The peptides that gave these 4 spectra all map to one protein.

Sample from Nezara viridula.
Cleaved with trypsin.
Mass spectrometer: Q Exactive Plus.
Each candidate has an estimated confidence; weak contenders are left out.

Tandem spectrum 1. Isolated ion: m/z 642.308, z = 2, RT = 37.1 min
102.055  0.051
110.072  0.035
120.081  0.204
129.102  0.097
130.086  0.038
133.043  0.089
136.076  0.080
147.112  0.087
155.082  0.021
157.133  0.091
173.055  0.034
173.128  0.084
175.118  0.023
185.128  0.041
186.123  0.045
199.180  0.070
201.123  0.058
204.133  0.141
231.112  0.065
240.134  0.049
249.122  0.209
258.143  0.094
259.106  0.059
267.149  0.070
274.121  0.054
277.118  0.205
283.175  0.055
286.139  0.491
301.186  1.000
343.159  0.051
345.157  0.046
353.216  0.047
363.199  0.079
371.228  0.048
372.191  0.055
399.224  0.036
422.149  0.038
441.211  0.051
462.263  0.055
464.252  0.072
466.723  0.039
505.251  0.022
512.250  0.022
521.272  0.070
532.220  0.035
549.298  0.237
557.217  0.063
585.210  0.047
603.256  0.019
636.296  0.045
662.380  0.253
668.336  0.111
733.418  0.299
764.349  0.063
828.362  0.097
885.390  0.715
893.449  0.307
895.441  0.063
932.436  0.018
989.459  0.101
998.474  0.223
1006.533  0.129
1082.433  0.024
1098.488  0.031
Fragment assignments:
147.11: y1 +K
204.13: y2 +G
301.19: y3 +P
464.25: y4 +Y
521.27: y5 +G
668.34: y6 +F
828.36: y7 +C[+57.0215]
885.39: y8 +G
998.47: y9 +I
173.06: b2 +GD
286.14: b3 +I
399.22: b4 +I
129.10: y1-H2O
130.09: y1-NH3
186.12: y2-H2O
283.18: y3-H2O
258.14: a3
371.23: a4
155.08: int(PG)
422.15: int(GC[+57.0215]FG)
120.08: immonium F
133.04: immonium C(cam)
136.08: immonium Y
Top hit: GDIIGC[+57.0215]FGYPGK (99%)

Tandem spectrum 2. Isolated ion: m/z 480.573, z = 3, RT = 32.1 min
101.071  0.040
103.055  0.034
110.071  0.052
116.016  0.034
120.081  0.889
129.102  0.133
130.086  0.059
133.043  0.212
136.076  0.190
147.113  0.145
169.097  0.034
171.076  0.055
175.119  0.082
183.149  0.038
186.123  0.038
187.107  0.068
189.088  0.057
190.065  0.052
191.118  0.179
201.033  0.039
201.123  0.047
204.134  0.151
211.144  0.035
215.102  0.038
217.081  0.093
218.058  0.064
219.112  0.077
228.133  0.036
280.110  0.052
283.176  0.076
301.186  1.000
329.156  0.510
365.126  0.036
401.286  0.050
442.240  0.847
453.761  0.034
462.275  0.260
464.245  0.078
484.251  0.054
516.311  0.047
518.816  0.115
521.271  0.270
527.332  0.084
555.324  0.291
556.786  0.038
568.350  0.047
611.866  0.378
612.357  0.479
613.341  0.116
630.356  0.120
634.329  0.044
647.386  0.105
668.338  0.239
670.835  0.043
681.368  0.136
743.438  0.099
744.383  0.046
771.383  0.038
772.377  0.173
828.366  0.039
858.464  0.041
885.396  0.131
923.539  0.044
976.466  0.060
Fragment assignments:
147.11: y1 +K
204.13: y2 +G
301.19: y3 +P
464.25: y4 +Y
521.27: y5 +G
668.34: y6 +F
828.37: y7 +C[+57.0215]
885.40: y8 +G
329.16: b3 +RGD
442.24: b4 +I
555.32: b5 +I
772.38: b7 +GC[+57.0215]
976.47: b9 +FG
129.10: y1-H2O
130.09: y1-NH3
186.12: y2-H2O
187.11: y2-NH3
283.18: y3-H2O
527.33: a5
744.38: a7
190.07: int(GC[+57.0215]-CO)
218.06: int(GC[+57.0215])
365.13: int(GC[+57.0215]F)
120.08: immonium F
133.04: immonium C(cam)
136.08: immonium Y
Top hit: RGDIIGC[+57.0215]FGYPGK (99%)

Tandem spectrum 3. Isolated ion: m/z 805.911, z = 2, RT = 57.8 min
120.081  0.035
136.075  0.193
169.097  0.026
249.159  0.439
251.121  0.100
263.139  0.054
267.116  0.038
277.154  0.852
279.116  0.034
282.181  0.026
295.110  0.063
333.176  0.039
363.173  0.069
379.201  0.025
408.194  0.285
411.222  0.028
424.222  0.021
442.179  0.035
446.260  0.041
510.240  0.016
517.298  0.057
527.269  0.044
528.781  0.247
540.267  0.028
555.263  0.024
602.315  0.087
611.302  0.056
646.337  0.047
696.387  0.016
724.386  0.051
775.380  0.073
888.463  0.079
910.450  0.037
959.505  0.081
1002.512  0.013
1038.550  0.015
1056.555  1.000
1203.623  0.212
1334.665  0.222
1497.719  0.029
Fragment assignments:
333.18: y3 +GEK
446.26: y4 +L
517.30: y5 +A
646.34: y6 +E
775.38: y7 +E
888.46: y8 +L
959.51: y9 +A
1056.56: y10 +P
528.78: y10²⁺
1203.62: y11 +F
602.32: y11²⁺
1334.67: y12 +M
1497.72: y13 +Y
277.15: b2 +IY
408.19: b3 +M
555.26: b4 +F
1038.55: y10-H2O
249.16: a2
527.27: a4
169.10: int(PA)
251.12: int(MF-CO)
267.12: int(YM-CO)
279.12: int(MF)
282.18: int(PAL)
295.11: int(YM)
411.22: int(PALE)
442.18: int(YMF)
540.27: int(PALEE)
611.30: int(PALEEA)
120.08: immonium F
136.08: immonium Y
Top hit: IYMFPALEEALGEK (99%)

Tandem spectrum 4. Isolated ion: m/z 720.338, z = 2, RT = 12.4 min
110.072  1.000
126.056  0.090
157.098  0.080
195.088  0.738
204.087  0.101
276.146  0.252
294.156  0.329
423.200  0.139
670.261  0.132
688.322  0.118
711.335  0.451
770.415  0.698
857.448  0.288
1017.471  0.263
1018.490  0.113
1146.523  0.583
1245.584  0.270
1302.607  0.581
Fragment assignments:
770.42: y7
857.45: y8 +S
1017.47: y9 +C[+57.0215]
1146.52: y10 +E
1245.58: y11 +V
1302.61: y12 +G
195.09: b2 +HG
294.16: b3 +V
423.20: b4 +E
670.26: b6 +C[+57.0215]S
276.15: b3-H2O
711.34: parent-H2O²⁺
157.10: int(GV)
110.07: immonium H
Top hit: HGVEC[+57.0215]SPPQTTAR (99%)

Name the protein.
Lysine--tRNA ligase (NEZAVI_LOCUS6027, A0A9P0H5M2).

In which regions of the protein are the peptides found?
RGDIIGCFGYPGK (180-192), GDIIGCFGYPGK (181-192), IYMFPALEEALGEK (396-409), HGVECSPPQTTAR (432-444).

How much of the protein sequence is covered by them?
40 of the 591 residues, or 7%.